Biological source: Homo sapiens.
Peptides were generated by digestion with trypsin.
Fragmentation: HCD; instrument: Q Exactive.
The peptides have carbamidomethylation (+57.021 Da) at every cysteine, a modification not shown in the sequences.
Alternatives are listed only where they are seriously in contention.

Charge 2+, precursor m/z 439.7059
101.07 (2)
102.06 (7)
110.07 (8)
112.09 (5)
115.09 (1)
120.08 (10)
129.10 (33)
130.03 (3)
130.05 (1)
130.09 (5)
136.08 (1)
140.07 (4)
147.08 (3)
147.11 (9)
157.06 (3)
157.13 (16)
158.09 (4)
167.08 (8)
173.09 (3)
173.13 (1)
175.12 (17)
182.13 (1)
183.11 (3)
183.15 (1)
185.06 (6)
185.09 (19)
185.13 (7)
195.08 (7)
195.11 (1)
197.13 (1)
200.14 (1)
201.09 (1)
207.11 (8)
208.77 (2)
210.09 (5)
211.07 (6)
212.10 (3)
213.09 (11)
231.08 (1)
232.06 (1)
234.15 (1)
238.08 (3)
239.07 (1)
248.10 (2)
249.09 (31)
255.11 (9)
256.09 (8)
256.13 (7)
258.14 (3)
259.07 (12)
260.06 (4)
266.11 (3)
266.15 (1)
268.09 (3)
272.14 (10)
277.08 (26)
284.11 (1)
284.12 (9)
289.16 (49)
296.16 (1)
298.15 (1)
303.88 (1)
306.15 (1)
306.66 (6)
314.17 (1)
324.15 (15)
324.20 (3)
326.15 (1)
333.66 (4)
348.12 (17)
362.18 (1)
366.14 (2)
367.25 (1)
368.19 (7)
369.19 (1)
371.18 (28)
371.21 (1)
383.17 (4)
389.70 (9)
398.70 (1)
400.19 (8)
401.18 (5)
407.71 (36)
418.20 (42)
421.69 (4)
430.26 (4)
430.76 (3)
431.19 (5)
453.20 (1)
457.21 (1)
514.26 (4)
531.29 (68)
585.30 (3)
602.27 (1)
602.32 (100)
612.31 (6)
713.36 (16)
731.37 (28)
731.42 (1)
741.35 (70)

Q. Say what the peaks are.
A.
175.12  y1 +R
289.16  y2 +N
418.20  y3 +E
531.29  y4 +L
266.15  y4^2+
602.32  y5 +A
731.37  y6 +E
277.08  b2 +M[Oxidation]E
348.12  b3 +A
158.09  y1-NH3
272.14  y2-NH3
400.19  y3-H2O
401.18  y3-NH3
514.26  y4-NH3
585.30  y5-NH3
713.36  y6-H2O
213.09  b2-CH4SO
259.07  b2-H2O
284.12  b3-CH4SO
249.09  a2
407.71  prec-CH4SO^2+
431.19  prec-NH3^2+
157.13  int(AL-CO)
173.09  int(EA-CO)
185.13  int(AL)
201.09  int(EA)
296.16  int(EAL-H2O)
314.17  int(EAL)
102.06  immonium E
112.09  immonium R-NH3

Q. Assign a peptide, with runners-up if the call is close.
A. M[Oxidation]EALENR
Confidence: 99%

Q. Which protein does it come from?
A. Matrilin-2 (MATN2, O00339), residues 946 to 952.